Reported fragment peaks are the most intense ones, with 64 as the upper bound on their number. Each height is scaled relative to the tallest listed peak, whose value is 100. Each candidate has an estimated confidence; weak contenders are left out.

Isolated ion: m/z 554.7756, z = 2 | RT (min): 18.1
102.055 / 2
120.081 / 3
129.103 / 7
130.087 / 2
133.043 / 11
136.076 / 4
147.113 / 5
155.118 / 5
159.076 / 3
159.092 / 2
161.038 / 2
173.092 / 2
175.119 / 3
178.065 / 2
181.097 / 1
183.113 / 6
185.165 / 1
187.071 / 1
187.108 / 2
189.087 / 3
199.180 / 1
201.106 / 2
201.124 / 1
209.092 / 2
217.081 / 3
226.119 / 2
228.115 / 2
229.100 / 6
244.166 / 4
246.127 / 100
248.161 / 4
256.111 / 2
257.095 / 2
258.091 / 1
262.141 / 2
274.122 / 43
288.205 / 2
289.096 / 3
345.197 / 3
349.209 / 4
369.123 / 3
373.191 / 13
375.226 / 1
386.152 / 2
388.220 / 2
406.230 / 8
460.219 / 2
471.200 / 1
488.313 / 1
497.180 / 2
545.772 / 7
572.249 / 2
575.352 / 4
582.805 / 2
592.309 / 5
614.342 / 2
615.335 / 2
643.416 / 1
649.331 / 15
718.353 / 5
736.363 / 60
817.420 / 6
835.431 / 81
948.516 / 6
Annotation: 129.103 (y1-18), 130.087 (y1-17), 133.043 (a1), 147.113 (y1), 159.076 (int. GT), 159.092 (immonium W), 187.108 (int. VS), 246.127 (a2), 248.161 (y2), 256.111 (b2-18), 274.122 (b2), 345.197 (a3), 349.209 (y3), 373.191 (b3), 388.220 (y4-18), 406.230 (y4), 460.219 (b4), 545.772 (parent-18(2+)), 592.309 (y5), 649.331 (y6), 718.353 (y7-18), 736.363 (y7), 817.420 (y8-18), 835.431 (y8), 948.516 (y9)
Sequences that fit:
- C[+57.0215]LVSGWGTTK: very high, 99%
PTMs: carbamidomethylation on C1
Chemical formula: C48H77N13O15S
Intensity explained: 81%
Cleavages seen: 9 of 9
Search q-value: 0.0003
Residues whose order the peaks leave open: none

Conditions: Digestion enzyme: trypsin. Spectrometer: Q Exactive.